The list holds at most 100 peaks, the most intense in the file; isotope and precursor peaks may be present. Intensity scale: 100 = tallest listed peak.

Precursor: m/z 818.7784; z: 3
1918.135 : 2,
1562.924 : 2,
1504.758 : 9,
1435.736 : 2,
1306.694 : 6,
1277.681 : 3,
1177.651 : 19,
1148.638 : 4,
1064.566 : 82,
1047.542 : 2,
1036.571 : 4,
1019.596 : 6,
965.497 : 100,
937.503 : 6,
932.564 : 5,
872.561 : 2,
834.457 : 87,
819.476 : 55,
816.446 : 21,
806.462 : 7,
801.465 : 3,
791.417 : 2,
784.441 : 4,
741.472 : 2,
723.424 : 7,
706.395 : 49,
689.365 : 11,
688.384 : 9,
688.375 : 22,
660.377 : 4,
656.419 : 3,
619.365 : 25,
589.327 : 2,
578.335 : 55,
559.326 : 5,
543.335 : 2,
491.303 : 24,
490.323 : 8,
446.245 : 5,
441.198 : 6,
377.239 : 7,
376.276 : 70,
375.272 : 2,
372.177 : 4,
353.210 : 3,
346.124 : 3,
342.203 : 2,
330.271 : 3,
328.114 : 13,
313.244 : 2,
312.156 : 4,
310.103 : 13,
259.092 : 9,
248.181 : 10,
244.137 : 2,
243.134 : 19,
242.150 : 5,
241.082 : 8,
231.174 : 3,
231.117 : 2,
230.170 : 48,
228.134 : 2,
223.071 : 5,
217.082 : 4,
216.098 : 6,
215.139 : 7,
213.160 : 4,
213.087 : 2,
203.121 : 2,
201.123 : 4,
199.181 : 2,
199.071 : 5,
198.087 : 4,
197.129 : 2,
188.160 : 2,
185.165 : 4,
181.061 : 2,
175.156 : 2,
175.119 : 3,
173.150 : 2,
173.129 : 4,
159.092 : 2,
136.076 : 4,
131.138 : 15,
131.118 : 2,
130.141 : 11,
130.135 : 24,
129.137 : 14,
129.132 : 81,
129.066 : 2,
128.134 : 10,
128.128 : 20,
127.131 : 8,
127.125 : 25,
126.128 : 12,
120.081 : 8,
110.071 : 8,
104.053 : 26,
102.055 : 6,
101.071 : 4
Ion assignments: 376.28 -> y1; 491.30 -> y2; 578.34 -> y3; 932.56 -> y6; 1019.60 -> y7; 1148.64 -> y8; 1277.68 -> y9; 377.24 -> b1; 490.32 -> b2; 619.37 -> b3; 706.40 -> b4; 834.46 -> b5; 965.50 -> b6; 1064.57 -> b7; 1177.65 -> b8; 1306.69 -> b9; 1435.74 -> b10; 689.37 -> y4-NH3; 801.47 -> y5-H2O; 688.38 -> b4-H2O; 816.45 -> b5-H2O; 1047.54 -> b7-NH3; 1504.76 -> b11-H2O; 806.46 -> a5; 937.50 -> a6; 1036.57 -> a7; 173.13 -> int SI-CO; 185.17 -> int VI-CO; 198.09 -> int SQ-H2O; 199.07 -> int ES-H2O; 201.12 -> int SI; 203.12 -> int MV-CO; 213.16 -> int VI; 215.14 -> int LE-CO; 216.10 -> int SQ; 217.08 -> int ES; 231.12 -> int MV; 241.08 -> int EE-H2O; 242.15 -> int LQ; 243.13 -> int LE; 259.09 -> int EE; 328.11 -> int EES-H2O; 342.20 -> int VIE; 346.12 -> int EES; 372.18 -> int IEE; 101.07 -> imm. Q; 102.06 -> imm. E; 104.05 -> imm. M; 120.08 -> imm. F; 230.17 -> intact tag; 126.13 -> tag reporter; 127.13 -> tag reporter; 127.13 -> tag reporter; 128.13 -> tag reporter; 128.13 -> tag reporter; 129.13 -> tag reporter; 129.14 -> tag reporter; 130.14 -> tag reporter; 130.14 -> tag reporter; 131.14 -> tag reporter; 231.17 -> intact tag isotope; 244.14 -> int LE isotope
What it could be:
#1 (tmt)-FLESQMVIEESILQSDK(tmt) (very strong, 99%)
Formula: C103[13C]8H182N22[15N]2O35S; Monoisotopic mass: 2453.3129 Da; Explained intensity: 84%; Bond coverage: 14 of 16; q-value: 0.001; Protein: Guanylate-binding protein 6 (GBP6, Q6ZN66); Location: 463-479; Species: Homo sapiens; Measured neutral mass: 2453.313 Da; Order taken from the database: I12-Q14

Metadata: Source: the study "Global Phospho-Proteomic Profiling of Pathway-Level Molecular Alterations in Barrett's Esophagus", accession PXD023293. organism=Homo sapiens. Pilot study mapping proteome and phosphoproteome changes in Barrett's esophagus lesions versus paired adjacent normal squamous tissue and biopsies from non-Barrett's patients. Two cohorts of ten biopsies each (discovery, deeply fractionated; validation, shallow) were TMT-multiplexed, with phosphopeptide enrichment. Sample conditions: material: esophageal biopsy; multiplexed: Barrett's esophagus, paired adjacent normal and non-Barrett's control biopsies. Digestion: trypsin. Note that the instrument was Q Exactive HF-X. Where isotope peaks gave a fragment's charge, it was converted to its singly charged m/z.